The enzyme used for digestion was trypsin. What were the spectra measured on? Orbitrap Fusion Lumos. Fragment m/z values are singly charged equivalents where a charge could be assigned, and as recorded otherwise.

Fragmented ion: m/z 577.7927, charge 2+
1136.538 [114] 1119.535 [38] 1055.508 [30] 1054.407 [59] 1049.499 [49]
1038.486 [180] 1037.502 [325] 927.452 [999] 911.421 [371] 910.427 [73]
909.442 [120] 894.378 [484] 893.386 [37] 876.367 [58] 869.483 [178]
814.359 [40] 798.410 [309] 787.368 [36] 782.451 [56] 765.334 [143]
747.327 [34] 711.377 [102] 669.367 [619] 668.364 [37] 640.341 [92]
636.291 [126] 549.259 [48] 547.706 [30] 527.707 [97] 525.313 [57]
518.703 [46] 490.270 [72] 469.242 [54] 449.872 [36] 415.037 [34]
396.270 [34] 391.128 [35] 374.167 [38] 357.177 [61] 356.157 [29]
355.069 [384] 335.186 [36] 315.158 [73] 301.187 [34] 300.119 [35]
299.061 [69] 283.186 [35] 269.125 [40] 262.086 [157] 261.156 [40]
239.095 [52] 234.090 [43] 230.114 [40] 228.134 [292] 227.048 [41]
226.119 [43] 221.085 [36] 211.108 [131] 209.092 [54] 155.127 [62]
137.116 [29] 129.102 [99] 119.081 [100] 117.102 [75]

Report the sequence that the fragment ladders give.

Precursor at m/z 577.7927 and 2+, hence neutral mass 1153.571 Da.

y ladder, starting at 19.018 for water plus a proton, read from the C-terminus:
y1 155.127: +136.109 = K(+8.01)
y2 283.186: +128.059 = Q
y3 396.270: +113.084 = L/I
y4 525.313: +129.043 = E
y5 640.341: +115.028 = D
y6 711.377: +71.036 = A
y7 798.410: +87.033 = S
y8 927.452: +129.042 = E
y9 1055.508: +128.056 = Q
From the last y ion up to MH+: 99.07 = V

b ions, from the N-terminus, starting at a proton (1.007):
b2 228.134: +227.127 = a gap consistent with A + R, or L/I + N, or Q + V
b3 357.177: +129.043 = E

The matched sequence, VQESADELQK[Label:13C(6)15N(2)], has a theoretical mass of 1153.571 Da. Note that the steps do not separate L from I.

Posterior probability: 99%
Annotation: [(137.116, "y1-H2O"), (155.127, "y1"), (211.108, "b2-NH3"), (228.134, "b2"), (283.186, "y2"), (357.177, "b3"), (396.270, "y3"), (525.313, "y4"), (640.341, "y5"), (711.377, "y6"), (798.410, "y7"), (909.442, "y8-H2O"), (910.427, "y8-NH3"), (927.452, "y8"), (1037.502, "y9-H2O"), (1038.486, "y9-NH3"), (1055.508, "y9")]